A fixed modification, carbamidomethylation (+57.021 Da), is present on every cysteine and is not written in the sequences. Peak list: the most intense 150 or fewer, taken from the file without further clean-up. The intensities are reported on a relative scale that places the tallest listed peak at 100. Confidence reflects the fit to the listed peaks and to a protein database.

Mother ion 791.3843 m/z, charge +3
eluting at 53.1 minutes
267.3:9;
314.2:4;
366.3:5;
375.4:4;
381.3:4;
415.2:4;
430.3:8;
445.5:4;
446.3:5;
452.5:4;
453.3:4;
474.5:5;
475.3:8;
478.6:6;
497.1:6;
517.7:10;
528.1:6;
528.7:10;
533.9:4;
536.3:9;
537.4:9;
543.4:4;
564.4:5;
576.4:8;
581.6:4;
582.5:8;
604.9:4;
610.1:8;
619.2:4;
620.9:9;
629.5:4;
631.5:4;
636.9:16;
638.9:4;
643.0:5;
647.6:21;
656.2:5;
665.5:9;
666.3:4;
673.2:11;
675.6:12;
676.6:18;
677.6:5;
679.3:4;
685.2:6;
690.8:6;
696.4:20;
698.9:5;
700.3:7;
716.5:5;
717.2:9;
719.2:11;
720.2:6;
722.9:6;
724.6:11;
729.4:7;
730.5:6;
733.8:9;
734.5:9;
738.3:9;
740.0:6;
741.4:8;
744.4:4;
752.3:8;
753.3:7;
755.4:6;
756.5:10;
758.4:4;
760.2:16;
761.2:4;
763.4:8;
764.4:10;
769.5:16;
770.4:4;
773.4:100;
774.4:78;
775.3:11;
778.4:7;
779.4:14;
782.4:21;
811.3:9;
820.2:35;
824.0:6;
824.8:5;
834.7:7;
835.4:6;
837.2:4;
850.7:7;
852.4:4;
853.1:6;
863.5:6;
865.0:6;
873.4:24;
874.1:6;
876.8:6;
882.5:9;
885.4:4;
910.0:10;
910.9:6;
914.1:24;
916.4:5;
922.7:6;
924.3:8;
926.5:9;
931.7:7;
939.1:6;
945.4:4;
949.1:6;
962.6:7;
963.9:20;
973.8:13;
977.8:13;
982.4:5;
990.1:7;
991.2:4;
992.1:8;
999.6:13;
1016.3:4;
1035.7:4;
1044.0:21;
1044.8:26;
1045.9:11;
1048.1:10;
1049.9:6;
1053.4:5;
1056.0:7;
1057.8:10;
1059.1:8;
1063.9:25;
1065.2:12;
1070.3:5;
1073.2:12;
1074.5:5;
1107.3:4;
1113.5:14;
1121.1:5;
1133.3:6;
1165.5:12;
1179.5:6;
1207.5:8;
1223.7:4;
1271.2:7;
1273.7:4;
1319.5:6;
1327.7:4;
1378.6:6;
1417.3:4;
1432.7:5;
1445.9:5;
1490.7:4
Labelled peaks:
y13 1165.5
y14++ 647.6
y16++ 769.5
y17++ 820.2
y21++ 1044.0
b6 734.5
b7 835.4
b10 1207.5
b12++ 696.4
b21++ 1063.9
b22++ 1113.5
y5-NH3 536.3
y9-H2O 763.4
y9-NH3 764.4
Best candidate: VWPGMYTPFQPSLSGGGGSGYVK (90%)
Molecular formula: C110H158N26O31S | Calculated monoisotopic mass: 2371.1307 Da | Mass error: +0.2 ppm | Explained intensity: 16% | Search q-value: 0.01 | Protein match: galacturonan 1,4-alpha-galacturonidase (BN1708_007441, A0A0G4MTP7) | Taxon: Verticillium longisporum | Measured neutral mass: 2371.131 Da

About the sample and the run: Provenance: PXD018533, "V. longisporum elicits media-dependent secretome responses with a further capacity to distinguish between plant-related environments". The sample was prepared from Verticillium longisporum. Proteolytic enzyme: trypsin. The fragmentation method was CID, and the measurements were made on LTQ Orbitrap Velos. Fragment m/z values are accurate only to about 0.5.